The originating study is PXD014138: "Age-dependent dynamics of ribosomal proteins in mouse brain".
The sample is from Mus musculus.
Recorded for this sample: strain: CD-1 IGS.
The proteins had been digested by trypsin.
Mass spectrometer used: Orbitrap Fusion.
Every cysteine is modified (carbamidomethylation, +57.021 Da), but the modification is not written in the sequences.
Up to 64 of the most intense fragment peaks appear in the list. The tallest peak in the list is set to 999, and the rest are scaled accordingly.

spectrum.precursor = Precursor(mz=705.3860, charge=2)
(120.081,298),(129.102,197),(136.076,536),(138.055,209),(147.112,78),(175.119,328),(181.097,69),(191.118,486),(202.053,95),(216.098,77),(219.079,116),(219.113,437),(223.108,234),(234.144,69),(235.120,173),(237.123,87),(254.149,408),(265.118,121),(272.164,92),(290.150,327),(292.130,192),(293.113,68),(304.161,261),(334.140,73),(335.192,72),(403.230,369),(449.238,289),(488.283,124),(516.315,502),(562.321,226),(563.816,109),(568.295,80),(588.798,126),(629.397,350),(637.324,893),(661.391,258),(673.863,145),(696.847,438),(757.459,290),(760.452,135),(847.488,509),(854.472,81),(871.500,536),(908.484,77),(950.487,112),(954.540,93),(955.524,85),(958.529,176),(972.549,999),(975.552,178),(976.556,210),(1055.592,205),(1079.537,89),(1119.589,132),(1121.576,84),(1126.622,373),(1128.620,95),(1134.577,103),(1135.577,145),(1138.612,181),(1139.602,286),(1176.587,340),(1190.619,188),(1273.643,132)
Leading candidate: ASIYQSVVINTSK (secure, 99%)
Modified residues: none
Formula: C62H104N16O21
Monoisotopic mass: 1408.7562 Da
Bonds covered: 10 of 12
Organism: Mus musculus
Precursor neutral mass: 1408.757 Da
Peaks accounted for:
m/z 129.10: y1-H2O
m/z 136.08: imm Y
m/z 147.11: y1
m/z 234.14: y2
m/z 254.15: b3-H2O
m/z 272.16: b3
m/z 335.19: y3
m/z 449.24: y4
m/z 488.28: y9++
m/z 562.32: y5
m/z 661.39: y6
m/z 760.45: y7
m/z 847.49: y8
m/z 958.53: y9-NH3
m/z 975.55: y9
m/z 976.56: y9 M+1
m/z 1121.58: y10-NH3
m/z 1138.61: y10
Further peaks fit a co-eluting peptide: AFAM(ox)TNQILVER [z=2] - y1 175.12, b2 219.11, b3 290.15, y2 304.16, y3 403.23, y4 516.32, y5 629.40, y6 757.46, y7 871.50, y8 972.55, y9 1119.59, y10 1190.62